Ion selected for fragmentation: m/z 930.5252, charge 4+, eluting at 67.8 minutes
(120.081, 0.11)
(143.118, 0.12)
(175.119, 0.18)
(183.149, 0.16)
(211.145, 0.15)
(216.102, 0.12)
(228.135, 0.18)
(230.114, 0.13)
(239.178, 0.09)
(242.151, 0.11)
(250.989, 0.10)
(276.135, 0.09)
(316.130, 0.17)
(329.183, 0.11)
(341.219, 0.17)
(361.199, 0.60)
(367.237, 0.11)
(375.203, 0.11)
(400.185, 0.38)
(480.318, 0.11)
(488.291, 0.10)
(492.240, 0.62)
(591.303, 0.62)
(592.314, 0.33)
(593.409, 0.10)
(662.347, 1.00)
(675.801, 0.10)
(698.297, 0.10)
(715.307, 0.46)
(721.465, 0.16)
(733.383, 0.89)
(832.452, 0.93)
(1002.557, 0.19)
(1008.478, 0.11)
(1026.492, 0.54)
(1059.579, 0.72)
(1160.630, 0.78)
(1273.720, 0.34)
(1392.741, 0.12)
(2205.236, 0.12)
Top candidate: WEPSSQPTIPIVGIIAGLVLFGAVITGAVVAAVMWR - very likely
Mods: none
Monoisotopic mass: 3718.0684 Da
Error: +0.9 ppm
Backbone bonds with an ion: 14 of 35
Neutral mass: 3718.072 Da
Order not fixed by the main ion series: W1-E2, P3-Q6, P7-I9, P10-V24, A28-V29
Peak identities: y1 (175.12); y2 (361.20); y3 (492.24); y4 (591.30); y5 (662.35); y6 (733.38); y7 (832.45); y9 (1002.56); y10 (1059.58); y11 (1160.63); y12 (1273.72); b2 (316.13); b6 (715.31); b9 (1026.49); b9-H2O (1008.48); int. IP-CO (183.15); int. IP (211.15); int. GAV (228.14); int. TGA (230.11); int. IAG (242.15); int. FGA (276.14); int. TGAV (329.18); int. AGLV (341.22); int. PIVG (367.24); int. FGAV (375.20); int. PSSQ (400.19); int. PIVGI (480.32); imm. F (120.08)

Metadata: Taxon: Homo sapiens. Tandem mass spectra were obtained by HCD.